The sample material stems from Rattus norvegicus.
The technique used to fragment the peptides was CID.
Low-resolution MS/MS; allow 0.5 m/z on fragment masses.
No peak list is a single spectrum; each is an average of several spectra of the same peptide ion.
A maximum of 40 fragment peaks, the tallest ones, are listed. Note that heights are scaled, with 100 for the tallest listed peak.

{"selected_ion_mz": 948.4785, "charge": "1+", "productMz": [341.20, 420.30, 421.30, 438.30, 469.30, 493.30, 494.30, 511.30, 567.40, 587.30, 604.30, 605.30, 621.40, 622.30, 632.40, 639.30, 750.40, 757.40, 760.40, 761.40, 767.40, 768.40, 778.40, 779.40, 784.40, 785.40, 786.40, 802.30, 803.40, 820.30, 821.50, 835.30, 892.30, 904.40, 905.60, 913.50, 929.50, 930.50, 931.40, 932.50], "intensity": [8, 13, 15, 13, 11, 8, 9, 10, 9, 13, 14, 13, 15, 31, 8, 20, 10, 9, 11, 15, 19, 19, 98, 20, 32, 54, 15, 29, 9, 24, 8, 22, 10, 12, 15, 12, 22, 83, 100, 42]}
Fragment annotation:
precursor-NH3+ 931.40
y_6+ 778.40
precursor-H2O+ 930.50
b_7-NH3+ 785.40
b_7-H2O+ 784.40
b_6-NH3+ 622.30
b_7+ 802.30
y_7+ 835.30
y_6+ M+1 779.40
b_6+ 639.30
b_7-NH3+ M+1 786.40
b_6-H2O+ 621.40
y_3-H2O+ 420.30
y_3+ 438.30
y_6-H2O+ 760.40
b_5+ 511.30
b_7+ M+1 803.40
y_4+ 567.40
b_5-H2O+ 493.30
ID: LGPNEQYK (confidence 99%)
Modifications: none
Elemental formula: C42H65N11O14
Calculated monoisotopic mass: 947.4712 Da
Intensity explained: 66%